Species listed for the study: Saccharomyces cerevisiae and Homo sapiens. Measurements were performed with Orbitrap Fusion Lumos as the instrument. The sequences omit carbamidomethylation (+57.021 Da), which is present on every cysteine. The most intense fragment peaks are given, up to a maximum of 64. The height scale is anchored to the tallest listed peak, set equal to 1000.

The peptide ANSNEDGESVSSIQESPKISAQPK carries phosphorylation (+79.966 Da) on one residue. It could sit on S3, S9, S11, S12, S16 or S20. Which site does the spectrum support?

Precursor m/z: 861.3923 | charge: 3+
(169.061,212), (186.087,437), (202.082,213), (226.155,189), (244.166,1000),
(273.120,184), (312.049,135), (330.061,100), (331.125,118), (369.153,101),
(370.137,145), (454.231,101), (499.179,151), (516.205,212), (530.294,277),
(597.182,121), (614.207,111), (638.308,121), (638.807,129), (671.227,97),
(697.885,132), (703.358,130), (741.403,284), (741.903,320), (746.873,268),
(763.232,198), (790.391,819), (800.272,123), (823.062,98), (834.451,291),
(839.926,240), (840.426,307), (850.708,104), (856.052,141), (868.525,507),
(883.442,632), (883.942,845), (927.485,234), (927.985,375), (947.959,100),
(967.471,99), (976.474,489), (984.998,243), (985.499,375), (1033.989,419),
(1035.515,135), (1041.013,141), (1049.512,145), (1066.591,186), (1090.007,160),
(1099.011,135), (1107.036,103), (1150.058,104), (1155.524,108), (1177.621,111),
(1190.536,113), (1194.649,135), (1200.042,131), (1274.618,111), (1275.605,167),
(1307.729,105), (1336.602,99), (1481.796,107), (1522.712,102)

The modification sits at S16, so the peptide is ANSNEDGESVSSIQES[Phospho]PKISAQPK. Compatible with y12²⁺ at 703.358 and y9 at 1035.515: S16. Not compatible: S12. Looking at y5 at 530.294 and y8 at 868.525, the match is with S16, not with S20. The site that agrees with y12²⁺ at 703.358, y13²⁺ at 746.873 and y9 at 1035.515 is S16 and not S11.

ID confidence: high
Assigned peaks: 244.166: y2 | 530.294: y5 | 868.525: y8 | 1035.515: y9 | 703.358: y12²⁺ | 746.873: y13²⁺ | 790.391: y14²⁺ | 839.926: y15²⁺ | 883.442: y16²⁺ | 947.959: y17²⁺ | 976.474: y18²⁺ | 1033.989: y19²⁺ | 1155.524: y21²⁺ | 186.087: b2 | 273.120: b3 | 516.205: b5 | 226.155: y2-H2O | 1066.591: y10-H3PO4 | 1194.649: y11-H3PO4 | 1274.618: y11-H2O | 1275.605: y11-NH3 | 638.308: y11-NH3²⁺ | 1307.729: y12-H3PO4 | 697.885: y13-H3PO4²⁺ | 1481.796: y14-H3PO4 | 741.403: y14-H3PO4²⁺ | 834.451: y16-H3PO4²⁺ | 927.485: y18-H3PO4²⁺ | 967.471: y18-H2O²⁺ | 984.998: y19-H3PO4²⁺ | 1049.512: y20-H3PO4²⁺ | 1150.058: y22-H3PO4²⁺ | 1190.536: y22-NH3²⁺ | 169.061: b2-NH3 | 369.153: b4-H2O | 370.137: b4-NH3 | 499.179: b5-NH3 | 614.207: b6-NH3 | 671.227: b7-NH3 | 800.272: b8-NH3 | 202.082: internal-NS | 331.125: internal-SNE | 638.807: y11-NH3²⁺ iso1 | 741.903: y14-H3PO4²⁺ iso1 | 840.426: y15²⁺ iso1 | 883.942: y16²⁺ iso1 | 927.985: y18-H3PO4²⁺ iso1 | 985.499: y19-H3PO4²⁺ iso1